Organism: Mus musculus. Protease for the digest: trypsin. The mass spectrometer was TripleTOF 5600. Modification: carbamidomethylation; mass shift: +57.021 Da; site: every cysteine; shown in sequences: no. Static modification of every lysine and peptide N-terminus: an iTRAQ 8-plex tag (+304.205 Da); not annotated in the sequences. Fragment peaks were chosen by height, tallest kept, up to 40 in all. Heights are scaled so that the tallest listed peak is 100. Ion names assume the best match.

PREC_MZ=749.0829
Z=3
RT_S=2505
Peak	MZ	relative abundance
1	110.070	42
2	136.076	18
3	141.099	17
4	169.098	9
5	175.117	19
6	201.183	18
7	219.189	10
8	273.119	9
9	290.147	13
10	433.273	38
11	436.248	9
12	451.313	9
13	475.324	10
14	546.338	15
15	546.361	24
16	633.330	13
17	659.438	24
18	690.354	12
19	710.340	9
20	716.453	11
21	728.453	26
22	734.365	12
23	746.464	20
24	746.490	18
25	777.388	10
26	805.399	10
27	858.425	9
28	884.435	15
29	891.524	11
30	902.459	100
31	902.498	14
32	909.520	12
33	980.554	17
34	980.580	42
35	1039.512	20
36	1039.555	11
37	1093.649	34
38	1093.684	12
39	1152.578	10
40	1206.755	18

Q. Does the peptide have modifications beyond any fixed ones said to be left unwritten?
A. No modifications to list.

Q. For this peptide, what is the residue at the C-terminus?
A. That is arginine (R).

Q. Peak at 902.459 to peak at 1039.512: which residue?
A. The two peaks differ by 137.053; this matches histidine (H), residue mass 137.059.

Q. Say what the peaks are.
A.
m/z 902.459: y_8
m/z 980.580: b_6
m/z 110.070: imm. H
m/z 433.273: b_1
m/z 1093.649: b_7
m/z 728.453: b_4-H2O
m/z 659.438: b_3
m/z 546.361: b_2
m/z 746.464: b_4
m/z 1039.512: y_9
m/z 175.117: y_1
m/z 136.076: imm. Y
m/z 1206.755: b_8
m/z 884.435: y_8-H2O
m/z 290.147: y_2
m/z 633.330: y_5
m/z 734.365: y_6
m/z 909.520: b_5
m/z 891.524: b_5-H2O
m/z 805.399: y_7
m/z 169.098: int(PA)
m/z 273.119: y_2-NH3

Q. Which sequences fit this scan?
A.
  QLLSYALIHPATTLEDR | very high

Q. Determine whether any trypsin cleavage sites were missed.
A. Missed cleavages: none.

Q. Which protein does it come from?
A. Protein Smaug homolog 2 (Samd4b, Q80XS6), residues 124 to 140.